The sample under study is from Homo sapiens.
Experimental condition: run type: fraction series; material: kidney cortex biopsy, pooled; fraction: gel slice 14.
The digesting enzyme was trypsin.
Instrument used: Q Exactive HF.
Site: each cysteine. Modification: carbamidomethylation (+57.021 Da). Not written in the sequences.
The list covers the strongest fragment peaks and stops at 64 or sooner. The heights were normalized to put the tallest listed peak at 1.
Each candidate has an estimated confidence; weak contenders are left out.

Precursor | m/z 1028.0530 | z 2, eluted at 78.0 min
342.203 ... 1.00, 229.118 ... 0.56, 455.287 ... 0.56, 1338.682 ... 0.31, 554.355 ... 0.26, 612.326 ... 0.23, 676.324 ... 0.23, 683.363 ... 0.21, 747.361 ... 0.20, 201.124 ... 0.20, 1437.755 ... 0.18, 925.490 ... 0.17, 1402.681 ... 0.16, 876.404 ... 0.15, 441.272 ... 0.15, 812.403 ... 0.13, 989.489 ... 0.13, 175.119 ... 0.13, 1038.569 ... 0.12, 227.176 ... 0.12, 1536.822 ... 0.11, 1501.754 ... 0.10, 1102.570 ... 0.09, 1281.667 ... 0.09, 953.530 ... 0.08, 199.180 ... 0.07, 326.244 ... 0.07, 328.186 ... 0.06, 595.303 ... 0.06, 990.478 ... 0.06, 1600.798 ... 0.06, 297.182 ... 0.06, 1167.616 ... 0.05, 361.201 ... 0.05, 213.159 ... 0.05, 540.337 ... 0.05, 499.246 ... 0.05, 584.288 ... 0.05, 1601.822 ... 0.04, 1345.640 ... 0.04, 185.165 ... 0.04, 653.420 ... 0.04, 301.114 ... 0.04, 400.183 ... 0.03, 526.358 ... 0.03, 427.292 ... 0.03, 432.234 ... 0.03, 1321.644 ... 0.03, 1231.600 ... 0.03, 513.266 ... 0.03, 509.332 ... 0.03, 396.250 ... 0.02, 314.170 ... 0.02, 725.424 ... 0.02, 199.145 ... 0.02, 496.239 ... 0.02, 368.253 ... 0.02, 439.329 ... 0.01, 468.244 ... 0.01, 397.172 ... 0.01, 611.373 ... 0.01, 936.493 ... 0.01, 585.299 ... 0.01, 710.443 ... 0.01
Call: DILIVVGNEIIEAPM[+15.9949]AWR [high, 99%]
Chemical formula: C93H151N23O27S | Calculated mass: 2054.0870 Da | Intensity explained: 87% | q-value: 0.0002 | Observed mass: 2054.091 Da | Order not fixed by the main ion series: D1-I2, N8-E9, P14-M15
Annotated peaks: 175.119 (y1), 361.201 (y2), 432.234 (y3), 676.324 (y5), 747.361 (y6), 876.404 (y7), 989.489 (y8), 1102.570 (y9), 1402.681 (y12), 1501.754 (y13), 229.118 (b2), 342.203 (b3), 455.287 (b4), 554.355 (b5), 653.420 (b6), 710.443 (b7), 953.530 (b9), 612.326 (y5-CH4SO), 683.363 (y6-CH4SO), 812.403 (y7-CH4SO), 925.490 (y8-CH4SO), 1038.569 (y9-CH4SO), 1167.616 (y10-CH4SO), 1281.667 (y11-CH4SO), 1338.682 (y12-CH4SO), 1437.755 (y13-CH4SO), 1536.822 (y14-CH4SO), 201.124 (a2), 427.292 (a4), 526.358 (a5), 185.165 (int IV-CO), 199.145 (int VV), 199.180 (int IL-CO), 213.159 (int IV), 227.176 (int IL), 301.114 (int GNE), 314.170 (int IEA), 326.244 (int LIV), 400.183 (int VGNE), 439.329 (int ILIV)